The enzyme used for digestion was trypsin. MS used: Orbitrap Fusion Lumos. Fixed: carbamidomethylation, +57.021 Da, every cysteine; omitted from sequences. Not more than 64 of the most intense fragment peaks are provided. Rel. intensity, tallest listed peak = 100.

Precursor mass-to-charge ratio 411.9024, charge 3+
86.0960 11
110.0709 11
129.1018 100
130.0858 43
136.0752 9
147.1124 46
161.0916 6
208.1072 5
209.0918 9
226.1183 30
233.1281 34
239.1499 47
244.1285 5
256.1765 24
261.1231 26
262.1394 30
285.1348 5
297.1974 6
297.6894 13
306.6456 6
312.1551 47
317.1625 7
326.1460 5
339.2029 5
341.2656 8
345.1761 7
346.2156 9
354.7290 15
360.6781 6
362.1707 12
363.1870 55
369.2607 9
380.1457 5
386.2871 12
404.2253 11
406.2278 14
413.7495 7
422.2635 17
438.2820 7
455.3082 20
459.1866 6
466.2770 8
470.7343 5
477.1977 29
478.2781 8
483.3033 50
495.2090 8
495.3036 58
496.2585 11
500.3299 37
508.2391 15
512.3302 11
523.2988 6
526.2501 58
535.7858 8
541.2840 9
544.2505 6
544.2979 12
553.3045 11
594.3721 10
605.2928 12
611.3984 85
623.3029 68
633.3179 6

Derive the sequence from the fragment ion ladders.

Neutral mass 1232.685 Da (precursor m/z 411.9024, 3+).

y series (read from the C-terminus; start 19.018, water plus a proton):
y1 147.1124: +128.0946 = K
y2 262.1394: +115.0270 = D
y3 363.1870: +101.0476 = T
y4 526.2501: +163.0631 = Y
y5 623.3029: +97.0528 = P
Between the last y ion and the whole peptide (MH+): 610.39 = an open gap

b series read N-terminus first; origin at a proton (1.007):
b2 256.1765: +255.1692 = possibly R + V (order not shown)
b3 369.2607: +113.0842 = L/I
b4 483.3033: +114.0426 = N
b5 611.3984: +128.0951 = K

Partial sequence: <gap 255.1692>LNKPYTDK. Any L could be I.

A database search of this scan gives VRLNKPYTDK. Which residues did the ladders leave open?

Gap 255.1692 -> VR (255.170)
Total: 1232.688 Da calculated, 1232.685 Da from the precursor.

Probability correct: 99%
Matched peaks: {"147.1124": "y1 +K", "262.1394": "y2 +D", "363.1870": "y3 +T", "526.2501": "y4 +Y", "623.3029": "y5 +P", "312.1551": "y5^2", "256.1765": "b2 +VR", "369.2607": "b3 +L", "483.3033": "b4 +N", "611.3984": "b5 +K", "354.7290": "b6^2 +P", "544.2979": "b9^2 +YTD", "129.1018": "y1-H2O", "130.0858": "y1-NH3", "244.1285": "y2-H2O", "345.1761": "y3-H2O", "508.2391": "y4-H2O", "605.2928": "y5-H2O", "239.1499": "b2-NH3", "466.2770": "b4-NH3", "594.3721": "b5-NH3", "297.1974": "b5-H2O^2", "297.6894": "b5-NH3^2", "346.2156": "b6-NH3^2", "535.7858": "b9-NH3^2", "341.2656": "a3", "455.3082": "a4", "406.2278": "prec-NH3^3", "233.1281": "int(PY-CO)", "261.1231": "int(PY)", "362.1707": "int(PYT)", "380.1457": "int(YTD)", "477.1977": "int(PYTD)", "512.3302": "int(RLNK)", "86.0960": "Imm-L/I", "136.0752": "Imm-Y"}
Looks chimeric with: TSHFAMK (2+, m/z 411.20): b3 326.1460, y4 496.2585, b5 544.2505, y5 633.3179